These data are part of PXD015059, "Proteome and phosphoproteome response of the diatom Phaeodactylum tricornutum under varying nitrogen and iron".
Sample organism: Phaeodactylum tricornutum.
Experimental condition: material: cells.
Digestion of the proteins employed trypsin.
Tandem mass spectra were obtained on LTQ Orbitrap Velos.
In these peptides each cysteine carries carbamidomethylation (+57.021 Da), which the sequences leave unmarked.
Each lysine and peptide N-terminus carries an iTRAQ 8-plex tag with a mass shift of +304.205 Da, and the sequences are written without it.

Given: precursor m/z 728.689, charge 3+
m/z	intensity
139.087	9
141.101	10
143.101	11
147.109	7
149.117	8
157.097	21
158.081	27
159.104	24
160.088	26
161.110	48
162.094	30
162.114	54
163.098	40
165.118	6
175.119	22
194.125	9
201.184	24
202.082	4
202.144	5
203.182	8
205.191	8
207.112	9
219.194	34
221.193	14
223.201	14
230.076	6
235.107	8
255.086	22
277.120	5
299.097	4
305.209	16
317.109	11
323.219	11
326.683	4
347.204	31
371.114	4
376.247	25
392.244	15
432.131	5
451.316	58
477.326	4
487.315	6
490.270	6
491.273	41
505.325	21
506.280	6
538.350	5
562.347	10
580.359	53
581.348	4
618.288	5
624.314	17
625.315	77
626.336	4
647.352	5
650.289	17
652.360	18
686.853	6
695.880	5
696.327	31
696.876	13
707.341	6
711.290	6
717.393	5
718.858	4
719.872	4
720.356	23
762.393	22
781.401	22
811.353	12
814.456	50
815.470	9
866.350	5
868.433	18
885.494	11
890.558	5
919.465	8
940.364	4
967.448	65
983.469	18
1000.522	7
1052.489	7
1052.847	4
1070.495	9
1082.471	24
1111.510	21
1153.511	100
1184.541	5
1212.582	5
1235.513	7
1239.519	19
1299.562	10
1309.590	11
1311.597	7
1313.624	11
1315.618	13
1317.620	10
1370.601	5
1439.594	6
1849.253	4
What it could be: {"SLM(ox)ESDSNDASFEK": 0.99}
PTMs: oxidation on M3
Chemical formula: C77[13C]14H146N22[15N]2O35S
Calculated mass: 2183.0514 Da
Explained intensity: 24%
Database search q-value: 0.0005
Protein's organism: Phaeodactylum tricornutum
Order taken from the database: S11-F12
Ion assignments: 299.097 (internal DSN-H2O), 305.209 (cleaved tag), 317.109 (internal DSN), 392.244 (b1), 432.131 (internal DSND), 451.316 (y1), 477.326 (a2), 487.315 (b2-H2O), 505.325 (b2), 562.347 (y2-H2O), 580.359 (y2), 652.360 (b3), 781.401 (b4), 814.456 (y4), 868.433 (b5), 885.494 (y5), 919.465 (b6-CH4SO), 983.469 (b6), 1000.522 (y6), 1052.489 (b7-H2O), 1070.495 (b7), 1184.541 (b8), 1299.562 (b9), 1370.601 (b10)